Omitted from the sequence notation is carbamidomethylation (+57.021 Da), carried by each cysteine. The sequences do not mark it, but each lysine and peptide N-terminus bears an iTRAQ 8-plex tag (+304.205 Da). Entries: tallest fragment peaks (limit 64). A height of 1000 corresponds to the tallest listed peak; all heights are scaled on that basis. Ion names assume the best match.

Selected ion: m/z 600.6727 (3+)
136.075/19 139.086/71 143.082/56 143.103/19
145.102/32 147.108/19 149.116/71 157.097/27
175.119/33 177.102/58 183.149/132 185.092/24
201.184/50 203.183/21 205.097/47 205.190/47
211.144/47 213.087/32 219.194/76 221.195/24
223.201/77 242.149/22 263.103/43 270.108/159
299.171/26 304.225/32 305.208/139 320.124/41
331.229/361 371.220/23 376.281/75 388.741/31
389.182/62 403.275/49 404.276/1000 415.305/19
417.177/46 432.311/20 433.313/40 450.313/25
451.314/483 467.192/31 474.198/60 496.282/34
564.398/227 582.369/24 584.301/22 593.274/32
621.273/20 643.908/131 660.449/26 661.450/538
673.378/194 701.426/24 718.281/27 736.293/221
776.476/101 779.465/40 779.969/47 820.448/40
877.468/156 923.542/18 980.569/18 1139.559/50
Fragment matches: 404.276 b1+, 661.450 y3+, 451.314 y1+, 331.229 y3++, 564.398 y2+, 673.378 b4+, 270.108 internal PGD, 877.468 b6+, 305.208 cleaved tag, 183.149 internal PL-CO, 776.476 y4+, 376.281 a1+, 474.198 internal PGDFG, 177.102 internal FG-CO, 1139.559 b8+, 205.097 internal FG, 211.144 internal PL, 417.177 internal PGDF, 263.103 internal DF, 320.124 internal GDF, 820.448 b5+, 213.087 internal DP, 467.192 internal DFGF, 388.741 y4++, 185.092 internal DP-CO, 980.569 y6+, 923.542 y5+
Candidate sequences:
1) VPGDFGFDPLK - 0.99
Modifications: only the fixed ones; Calculated monoisotopic mass: 1799.0079 Da; Precursor error: -6.5 ppm; Bond coverage: 8 of 10; Protein: Uncharacterized protein (PTTT1_LOCUS15981, A0A8J9SJA6); Taxon: Phaeodactylum tricornutum; Observed mass: 1798.996 Da

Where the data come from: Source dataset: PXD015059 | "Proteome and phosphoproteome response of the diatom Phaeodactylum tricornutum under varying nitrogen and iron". The biological source of the sample is Phaeodactylum tricornutum. Conditions of this sample: material: cells. Digested with trypsin. The measurements were made on LTQ Orbitrap Velos.